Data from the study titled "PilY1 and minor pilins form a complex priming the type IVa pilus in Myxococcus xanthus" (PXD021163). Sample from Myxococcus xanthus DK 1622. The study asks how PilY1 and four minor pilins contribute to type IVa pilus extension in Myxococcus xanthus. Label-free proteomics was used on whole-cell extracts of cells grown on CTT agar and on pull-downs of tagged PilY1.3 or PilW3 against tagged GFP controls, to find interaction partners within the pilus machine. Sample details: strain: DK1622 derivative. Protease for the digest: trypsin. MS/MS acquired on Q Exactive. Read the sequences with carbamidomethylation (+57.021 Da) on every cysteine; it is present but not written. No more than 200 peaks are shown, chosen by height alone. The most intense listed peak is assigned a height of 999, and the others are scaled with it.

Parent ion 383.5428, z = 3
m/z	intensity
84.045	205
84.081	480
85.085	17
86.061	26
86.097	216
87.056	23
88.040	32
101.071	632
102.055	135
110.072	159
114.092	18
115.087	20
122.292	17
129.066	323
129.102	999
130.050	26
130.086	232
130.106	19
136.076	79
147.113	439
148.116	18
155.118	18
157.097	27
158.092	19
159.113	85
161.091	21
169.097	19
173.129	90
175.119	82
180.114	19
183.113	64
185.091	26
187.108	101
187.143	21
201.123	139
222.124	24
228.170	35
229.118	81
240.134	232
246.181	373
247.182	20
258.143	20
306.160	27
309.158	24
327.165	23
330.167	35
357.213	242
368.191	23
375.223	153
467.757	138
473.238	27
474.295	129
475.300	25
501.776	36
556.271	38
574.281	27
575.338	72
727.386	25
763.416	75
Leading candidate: GAEKSTTVEVK
Confidence: high
Other contenders: n/a
Modifications: none
Elemental formula: C48H85N13O19
Monoisotopic mass: 1147.6085 Da
Precursor error: -1.6 ppm
Intensity explained: 81%
Cleavages seen: 8 of 10
Order not fixed by the main ion series: G1-A2, E3-K4
Assigned peaks:
ion	m/z
imm(E-H2O)	84.05
imm(K-NH3)	84.08
imm(K-NH3) iso1	85.09
a2	101.07
imm(E)	102.06
b2	129.07
y1-H2O	129.10
y1-NH3	130.09
y1-H2O iso1	130.11
y1	147.11
y1 iso1	148.12
int(TV-CO)	173.13
int(TV-H2O)	183.11
b4-NH3++	185.09
int(TV)	201.12
y2-H2O	228.17
int(VE)	229.12
int(EK-H2O)	240.13
y2	246.18
y2 iso1	247.18
int(EK)	258.14
int(TVE)	330.17
y3-H2O	357.21
b4-H2O	368.19
y3	375.22
b5	473.24
y4	474.30
y4 iso1	475.30
y9-H2O++	501.78
b6-H2O	556.27
b6	574.28
y5	575.34
y7	763.42